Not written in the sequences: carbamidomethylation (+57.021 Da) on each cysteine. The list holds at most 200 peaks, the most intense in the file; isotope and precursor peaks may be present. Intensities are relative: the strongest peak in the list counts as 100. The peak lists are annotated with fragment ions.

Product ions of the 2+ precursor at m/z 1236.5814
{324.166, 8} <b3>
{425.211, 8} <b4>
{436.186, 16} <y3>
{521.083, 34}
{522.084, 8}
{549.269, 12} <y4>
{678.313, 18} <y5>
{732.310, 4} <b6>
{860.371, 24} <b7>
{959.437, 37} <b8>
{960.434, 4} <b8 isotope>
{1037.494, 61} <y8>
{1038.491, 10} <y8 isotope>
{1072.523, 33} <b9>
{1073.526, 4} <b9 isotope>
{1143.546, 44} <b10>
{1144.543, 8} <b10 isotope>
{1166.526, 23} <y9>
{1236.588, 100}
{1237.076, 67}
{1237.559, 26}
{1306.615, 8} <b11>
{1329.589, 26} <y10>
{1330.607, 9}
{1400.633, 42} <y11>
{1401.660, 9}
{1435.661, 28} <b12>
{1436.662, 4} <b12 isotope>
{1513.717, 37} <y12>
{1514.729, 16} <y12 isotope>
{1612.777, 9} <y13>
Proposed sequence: VSHTCFQVLAYEPYVELCEK
Assignment confidence: 99%
Mods: only the fixed ones; Precursor error: -0.8 ppm; Backbone bonds with an ion: 12 of 19; Protein match: 5-aminovalerate aminotransferase DavT (davT, Q88RB9); Taxon: Pseudomonas putida; Measured neutral mass: 2471.148 Da; Order not shown by the fragments: V1-H3, C5-F6, P13-V15, C18-K20

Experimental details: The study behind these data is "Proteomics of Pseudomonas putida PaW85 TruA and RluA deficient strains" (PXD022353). In terms of species, the sample is from Pseudomonas putida KT2440. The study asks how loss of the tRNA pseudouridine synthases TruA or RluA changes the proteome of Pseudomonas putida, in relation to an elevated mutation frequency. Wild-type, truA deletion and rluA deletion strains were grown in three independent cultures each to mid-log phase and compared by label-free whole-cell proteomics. Conditions of this sample: strain: PaW85 (KT2440 isogenic); material: whole cells; genotype: wild type; medium: M9 glucose + casamino acids; time: mid-log phase. The sample was digested using trypsin. These spectra were measured on LTQ Orbitrap XL.